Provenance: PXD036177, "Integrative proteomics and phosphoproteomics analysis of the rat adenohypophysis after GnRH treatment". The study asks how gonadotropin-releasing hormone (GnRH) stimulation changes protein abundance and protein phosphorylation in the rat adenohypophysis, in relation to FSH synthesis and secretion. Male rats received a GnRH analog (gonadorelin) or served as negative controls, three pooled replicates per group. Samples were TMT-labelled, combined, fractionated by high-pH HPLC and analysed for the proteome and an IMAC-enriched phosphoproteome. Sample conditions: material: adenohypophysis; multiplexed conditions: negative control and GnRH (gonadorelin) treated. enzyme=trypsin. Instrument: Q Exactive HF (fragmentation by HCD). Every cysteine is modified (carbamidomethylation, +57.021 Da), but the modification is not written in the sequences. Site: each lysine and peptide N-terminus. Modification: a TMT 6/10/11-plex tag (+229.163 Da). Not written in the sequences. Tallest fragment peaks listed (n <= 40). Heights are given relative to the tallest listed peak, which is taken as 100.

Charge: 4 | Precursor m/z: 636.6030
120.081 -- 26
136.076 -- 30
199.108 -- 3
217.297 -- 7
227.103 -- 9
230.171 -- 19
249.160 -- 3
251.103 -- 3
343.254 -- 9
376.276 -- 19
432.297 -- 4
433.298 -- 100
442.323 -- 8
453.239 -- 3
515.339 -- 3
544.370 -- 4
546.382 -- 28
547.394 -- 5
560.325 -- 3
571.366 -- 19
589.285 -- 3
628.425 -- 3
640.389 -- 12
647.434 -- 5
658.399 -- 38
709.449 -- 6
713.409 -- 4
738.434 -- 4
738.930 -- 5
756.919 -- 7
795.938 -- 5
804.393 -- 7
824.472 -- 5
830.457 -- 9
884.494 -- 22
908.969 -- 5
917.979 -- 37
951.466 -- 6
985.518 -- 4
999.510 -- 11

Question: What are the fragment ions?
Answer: y1 +K 376.276, y2 +G 433.298, y3 +L 546.382, y4 +Y 709.449, y5 +D 824.472, y8^2 +KDE 713.409, y9^2 +S 756.919, y10^2 +F 830.457, b1 +I 343.254, b2 +V 442.323, b3 +E 571.366, b4 +S 658.399, b6 +PE 884.494, b9^2 +FSK 738.434, b10^2 +D 795.938, b12^2 +ED 917.979, b13^2 +Y 999.510, b4-H2O 640.389, b12-H2O^2 908.969, int. PE-CO 199.108, int. PE 227.103, int. SKD 560.325, F immonium 120.081, Y immonium 136.076, tag ion 230.171, b9^2 M+1 738.930

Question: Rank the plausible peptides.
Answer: IVESPEFSKDEDYLGK
Confidence: 99%

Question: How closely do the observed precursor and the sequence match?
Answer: Theoretical m/z 636.6017; mass error +2.1 ppm.

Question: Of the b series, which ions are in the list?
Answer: b1, b2, b3, b4, b6, b9, b10, b12 and b13.

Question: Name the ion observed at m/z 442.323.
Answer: The signal at m/z 442.323 is annotated b2: the first 2 residues (IV), charge 1+.

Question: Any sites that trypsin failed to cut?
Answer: 1: after K9.